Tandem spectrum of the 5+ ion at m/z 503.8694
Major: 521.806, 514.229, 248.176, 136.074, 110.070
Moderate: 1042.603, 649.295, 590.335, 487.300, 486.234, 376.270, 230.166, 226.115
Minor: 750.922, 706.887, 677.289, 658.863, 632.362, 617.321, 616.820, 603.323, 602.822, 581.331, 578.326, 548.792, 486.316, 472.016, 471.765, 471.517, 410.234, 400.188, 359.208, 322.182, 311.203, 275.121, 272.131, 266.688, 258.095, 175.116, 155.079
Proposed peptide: RDQNYPGAIAIHHPNVAEK(tmt)R (prob. 99%)
Mods: a TMT 6/10/11-plex tag on K19
Molecular formula: C107[13C]4H176N35[15N]O31
Calculated mass: 2514.3407 Da
Share of listed intensity explained: 74%
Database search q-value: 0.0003
Protein's organism: Achromobacter lyticus
Precursor neutral mass: 2514.311 Da
Peak labels:
110.070  imm(H)
136.074  imm(Y)
155.079  int. PG
175.116  y1
226.115  int. PGA
230.166  intact tag
266.688  y2²⁺
272.131  b2
275.121  int. HH
322.182  int. AIH
400.188  b3
410.234  int. PGAIA
486.234  a4
487.300  int. EK(tmt)
514.229  b4
521.806  y7²⁺
581.331  y14³⁺
590.335  y8²⁺
649.295  a5
658.863  y9²⁺
677.289  b5
706.887  y10-NH3²⁺
750.922  y11²⁺
1042.603  y7

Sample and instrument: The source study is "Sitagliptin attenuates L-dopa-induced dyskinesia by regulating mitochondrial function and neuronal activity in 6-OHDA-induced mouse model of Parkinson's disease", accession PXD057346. Taxonomy: Mus musculus. The digest was prepared with trypsin. Mass spectrometer: Orbitrap Exploris 240. Fragmentation method: HCD.